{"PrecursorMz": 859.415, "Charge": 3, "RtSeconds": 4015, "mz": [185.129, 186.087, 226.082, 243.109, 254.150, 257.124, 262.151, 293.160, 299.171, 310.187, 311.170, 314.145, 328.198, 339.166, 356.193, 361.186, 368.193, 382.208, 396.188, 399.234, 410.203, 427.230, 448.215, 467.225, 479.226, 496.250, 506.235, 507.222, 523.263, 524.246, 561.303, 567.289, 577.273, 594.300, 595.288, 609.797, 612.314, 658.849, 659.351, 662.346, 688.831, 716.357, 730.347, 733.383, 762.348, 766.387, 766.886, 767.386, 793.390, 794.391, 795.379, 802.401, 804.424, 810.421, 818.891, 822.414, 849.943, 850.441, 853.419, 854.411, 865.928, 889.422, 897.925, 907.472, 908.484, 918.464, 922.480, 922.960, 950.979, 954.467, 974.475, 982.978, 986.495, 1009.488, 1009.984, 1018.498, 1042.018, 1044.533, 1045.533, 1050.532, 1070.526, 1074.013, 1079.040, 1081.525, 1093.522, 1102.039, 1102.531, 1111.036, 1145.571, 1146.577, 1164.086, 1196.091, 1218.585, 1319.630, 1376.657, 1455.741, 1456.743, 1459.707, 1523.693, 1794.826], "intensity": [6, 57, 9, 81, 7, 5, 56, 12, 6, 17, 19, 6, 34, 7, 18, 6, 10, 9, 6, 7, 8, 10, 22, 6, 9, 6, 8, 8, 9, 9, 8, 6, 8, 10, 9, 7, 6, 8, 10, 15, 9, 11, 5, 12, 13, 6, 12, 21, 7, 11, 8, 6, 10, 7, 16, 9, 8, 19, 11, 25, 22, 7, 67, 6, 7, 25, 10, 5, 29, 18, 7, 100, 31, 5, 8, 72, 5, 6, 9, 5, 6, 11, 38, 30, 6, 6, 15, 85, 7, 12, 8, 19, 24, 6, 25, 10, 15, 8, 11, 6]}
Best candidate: GQGIGQAGISALM[Oxidation]GTHYNAATISADR
Confidence in the match: 90%
Theoretical neutral mass: 2575.2449 Da
Share of listed intensity explained: 71%
Bond coverage: 21 of 25
From protein: Lytic murein transglycosylase (EHO51_02125, A0A3G8M3B7)
Protein positions: 45-70
Interpreted peaks:
ion	m/z
AL internal	185.129
b2	186.087
b3-NH3	226.082
b3	243.109
GQA internal	257.124
QGI internal	299.171
GQAG internal	314.145
a4	328.198
b4-NH3	339.166
b4	356.193
y3	361.186
b5-NH3	396.188
y4	448.215
b6-H2O	523.263
b6-NH3	524.246
y5	561.303
b7-H2O	594.300
b7-NH3	595.288
y11^2	609.797
b7	612.314
y6	662.346
y13^2	688.831
y7-NH3	716.357
y14-CH4SO^2	730.347
y7	733.383
y14^2	762.348
y8	804.424
y15^2	818.891
y16-CH4SO^2	822.414
parent-H2O^3	853.419
y16^2	854.411
y17-CH4SO^2	865.928
y17^2	897.925
y9	918.464
b11-H2O	922.480
y19-CH4SO^2	950.979
y18^2	954.467
y19^2	982.978
y20-CH4SO^2	986.495
y20-H2O^2	1009.488
y20-NH3^2	1009.984
y20^2	1018.498
y21-NH3^2	1074.013
y22-CH4SO^2	1079.040
y10	1081.525
y22-H2O^2	1102.039
y22-NH3^2	1102.531
y22^2	1111.036
y24-CH4SO^2	1164.086
y24^2	1196.091
y11	1218.585
y12	1319.630
y13	1376.657
y14	1523.693

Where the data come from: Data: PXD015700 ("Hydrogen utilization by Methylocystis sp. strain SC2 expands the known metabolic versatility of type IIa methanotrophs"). In terms of species, the sample is from Methylocystis hydrogenophila. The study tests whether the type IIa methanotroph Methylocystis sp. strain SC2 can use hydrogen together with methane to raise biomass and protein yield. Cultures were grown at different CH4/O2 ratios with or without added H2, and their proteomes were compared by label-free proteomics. The sample: strain: SC2; material: cells. The peptides come from proteins digested with trypsin. Source instrument: Q Exactive.